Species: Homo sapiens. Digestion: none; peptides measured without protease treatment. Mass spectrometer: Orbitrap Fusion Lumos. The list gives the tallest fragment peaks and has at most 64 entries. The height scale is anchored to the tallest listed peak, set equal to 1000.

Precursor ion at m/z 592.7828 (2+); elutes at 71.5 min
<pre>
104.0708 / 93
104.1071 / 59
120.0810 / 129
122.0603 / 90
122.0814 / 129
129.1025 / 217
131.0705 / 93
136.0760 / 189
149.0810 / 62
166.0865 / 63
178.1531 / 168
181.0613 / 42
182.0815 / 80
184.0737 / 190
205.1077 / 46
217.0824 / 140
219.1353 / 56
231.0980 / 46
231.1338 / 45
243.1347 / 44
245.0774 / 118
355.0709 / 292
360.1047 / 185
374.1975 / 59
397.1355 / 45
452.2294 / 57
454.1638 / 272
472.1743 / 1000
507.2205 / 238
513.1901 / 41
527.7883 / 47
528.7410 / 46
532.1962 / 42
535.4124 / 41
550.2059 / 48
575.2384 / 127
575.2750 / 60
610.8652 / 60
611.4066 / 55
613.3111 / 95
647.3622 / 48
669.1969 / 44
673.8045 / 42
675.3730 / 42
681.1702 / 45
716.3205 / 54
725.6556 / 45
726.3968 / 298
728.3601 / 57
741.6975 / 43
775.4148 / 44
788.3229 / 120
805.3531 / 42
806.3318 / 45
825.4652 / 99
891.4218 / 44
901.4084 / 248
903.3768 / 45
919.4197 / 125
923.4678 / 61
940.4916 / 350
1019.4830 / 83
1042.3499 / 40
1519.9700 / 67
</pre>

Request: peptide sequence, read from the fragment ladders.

A neutral mass of 1183.551 Da follows from the precursor at m/z 592.7828 with charge 2+.

y series, C-terminal residue first, counted from water plus a proton (19.018):
y1 166.0865: +147.0687 = F
y? 613.3111: +447.2246 = residues left unassigned
y? 726.3968: +113.0857 = L/I
y? 825.4652: +99.0684 = V
y? 940.4916: +115.0264 = D
Whole peptide (MH+) minus the last y ion: 244.07 = a gap that fits D + E (order open)

b series, N-terminal end first, starting from the mass of a proton (1.007):
b2 245.0774: +244.0701 = a gap that fits D + E, or M(+15.99) + P (order open)
b3 360.1047: +115.0273 = D
b? 728.3601: +368.2554 = residues left unassigned
b? 891.4218: +163.0617 = Y
b? 1019.4830: +128.0612 = Q
Going from the last b ion to the whole peptide (MH+ minus water): 147.06 = F

Joining the ladders at b 728.3601 and y 613.3111: 156.11 = R

Partial sequence: {244.0701}DVLRYQF. Read L as L or I.

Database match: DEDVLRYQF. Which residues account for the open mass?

The gap of 244.0701 is DE, calculated 244.070.
Its calculated mass is 1183.551 Da, and the precursor gives 1183.551.

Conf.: near certain
Fragment ions: immonium F (120.0810); immonium Y (136.0760); y1 (166.0865); a2 (217.0824); b2 (245.0774); b3 (360.1047); y4 (613.3111); y5 (726.3968); b6 (728.3601); y6 (825.4652); b7 (891.4218); y7-NH3 (923.4678); y7 (940.4916); b8 (1019.4830)